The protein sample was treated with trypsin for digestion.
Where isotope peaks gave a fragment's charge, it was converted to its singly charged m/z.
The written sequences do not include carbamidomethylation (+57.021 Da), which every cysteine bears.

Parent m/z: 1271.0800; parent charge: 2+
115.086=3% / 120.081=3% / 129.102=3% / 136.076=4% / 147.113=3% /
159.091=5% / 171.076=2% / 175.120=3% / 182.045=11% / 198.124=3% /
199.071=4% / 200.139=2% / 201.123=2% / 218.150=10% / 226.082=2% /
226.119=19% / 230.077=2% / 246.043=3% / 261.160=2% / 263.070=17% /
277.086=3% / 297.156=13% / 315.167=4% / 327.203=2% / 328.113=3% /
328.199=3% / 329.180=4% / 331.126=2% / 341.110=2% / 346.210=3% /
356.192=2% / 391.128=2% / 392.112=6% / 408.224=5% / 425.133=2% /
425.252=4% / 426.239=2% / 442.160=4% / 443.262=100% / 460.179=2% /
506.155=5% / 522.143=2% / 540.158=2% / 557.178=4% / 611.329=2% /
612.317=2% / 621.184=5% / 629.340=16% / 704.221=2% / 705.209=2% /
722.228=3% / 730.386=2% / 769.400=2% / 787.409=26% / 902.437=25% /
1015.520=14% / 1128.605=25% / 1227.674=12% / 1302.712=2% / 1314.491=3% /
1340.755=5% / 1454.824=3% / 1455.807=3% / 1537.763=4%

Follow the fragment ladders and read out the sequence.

A neutral mass of 2540.145 Da follows from the precursor at m/z 1271.0800 with charge 2+.

y series | from C-terminus | start H2O + H+ (19.018):
y1 147.113: +128.095 = K
y2 218.150: +71.037 = A
y3 346.210: +128.060 = Q
y4 443.262: +97.052 = P
y5 629.340: +186.078 = W
y6 730.386: +101.046 = T
y7 787.409: +57.023 = G
y8 902.437: +115.028 = D
y9 1015.520: +113.083 = L/I
y10 1128.605: +113.085 = L/I
y11 1227.674: +99.069 = V
y12 1340.755: +113.081 = L/I
Delta mass, final y ion to intact peptide (MH+): 1200.40 = unidentified residues

b ladder from the N-terminus, baseline proton = 1.007:
b2 263.070: +262.063 = a gap consistent with D + M(+15.99), or M + M
b3 392.112: +129.042 = E
b4 506.155: +114.043 = N
b5 621.184: +115.029 = D
b6 722.228: +101.044 = T

b 722.228 plus y 1340.755 differs from the neutral mass plus two protons by 479.18 = unidentified residues

What the steps support is <262.063>ENDT<479.18>LVLLDGTWPQAK; they leave the rest open. Each L may be isoleucine.

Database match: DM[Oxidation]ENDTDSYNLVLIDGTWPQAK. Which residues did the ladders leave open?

DM[Oxidation] accounts for the 262.063 gap (calc. 262.062).
DSYN accounts for the 479.18 gap (calc. 479.165).
Its calculated mass is 2540.138 Da, and the precursor gives 2540.145.

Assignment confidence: 0.99
Peaks accounted for: y4 at 443.262 | y7 at 787.409 | y10 at 1128.605 | y8 at 902.437 | internal-PQ at 226.119 | b2 at 263.070 | y5 at 629.340 | y9 at 1015.520 | internal-PQA at 297.156 | y11 at 1227.674 | y2 at 218.150 | b3 at 392.112 | b4 at 506.155 | b5 at 621.184 | y12 at 1340.755 | imm(W) at 159.091 | y4-18 at 425.252 | b2-64 at 199.071 | b4-64 at 442.160 | y3-17 at 329.180 | imm(Y) at 136.076 | internal-M[Oxidation]E at 277.086 | y3 at 346.210 | y1-18 at 129.102 | b6 at 722.228 | internal-PQ-28 at 198.124 | y1 at 147.113 | b3-64 at 328.113 | y3-18 at 328.199 | b6-17 at 705.209 | y6 at 730.386 | internal-ND at 230.077 | internal-NLV at 327.203 | y2-18 at 200.139 | y4-17 at 426.239 | y5-17 at 612.317 | internal-NDT at 331.126 | y2-17 at 201.123 | b6-18 at 704.221 | y7-18 at 769.400 | internal-M[Oxidation]EN at 391.128